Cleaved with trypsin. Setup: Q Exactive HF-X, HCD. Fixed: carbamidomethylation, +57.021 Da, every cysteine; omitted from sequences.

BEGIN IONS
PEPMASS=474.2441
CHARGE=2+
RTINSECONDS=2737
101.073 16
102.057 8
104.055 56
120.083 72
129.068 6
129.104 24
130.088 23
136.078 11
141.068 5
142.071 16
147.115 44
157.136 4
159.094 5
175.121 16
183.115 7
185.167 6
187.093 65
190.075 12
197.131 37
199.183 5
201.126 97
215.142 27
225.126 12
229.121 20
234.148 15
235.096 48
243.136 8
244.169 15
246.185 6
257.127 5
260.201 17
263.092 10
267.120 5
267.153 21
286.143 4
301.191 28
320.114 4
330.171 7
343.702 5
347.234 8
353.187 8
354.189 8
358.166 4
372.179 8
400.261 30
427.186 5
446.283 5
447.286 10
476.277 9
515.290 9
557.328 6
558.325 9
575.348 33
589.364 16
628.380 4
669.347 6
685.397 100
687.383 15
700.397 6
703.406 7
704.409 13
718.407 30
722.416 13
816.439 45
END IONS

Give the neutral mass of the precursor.
Neutral mass = 2 × (m/z − 1.00728) = 946.474 Da.

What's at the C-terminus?
Lysine (K).

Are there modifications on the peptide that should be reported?
No modifications to list.

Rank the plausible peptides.
MMGLDVGPK (confidence 0.99)

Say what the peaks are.
147.12 (y(1)+ +K); 244.17 (y(2)+ +P); 301.19 (y(3)+ +G); 400.26 (y(4)+ +V); 515.29 (y(5)+ +D); 628.38 (y(6)+ +L); 685.40 (y(7)+ +G); 816.44 (y(8)+ +M); 263.09 (b(2)+ +MM); 320.11 (b(3)+ +G); 129.10 (y(1)-H2O+); 130.09 (y(1)-NH3+); 235.10 (a(2)+); 286.14 (GLD internal); 104.06 (imm. M)

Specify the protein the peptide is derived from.
Phosphoglycerate kinase (pgk, A0A5F0N648, Carnobacterium divergens), residues 290 to 298 (shared; other genes: 1).

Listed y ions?
y1, y2, y3, y4, y5, y6, y7 and y8.

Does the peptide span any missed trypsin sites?
It has none.

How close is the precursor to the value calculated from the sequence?
Computed m/z 474.2381, giving +12.7 ppm error.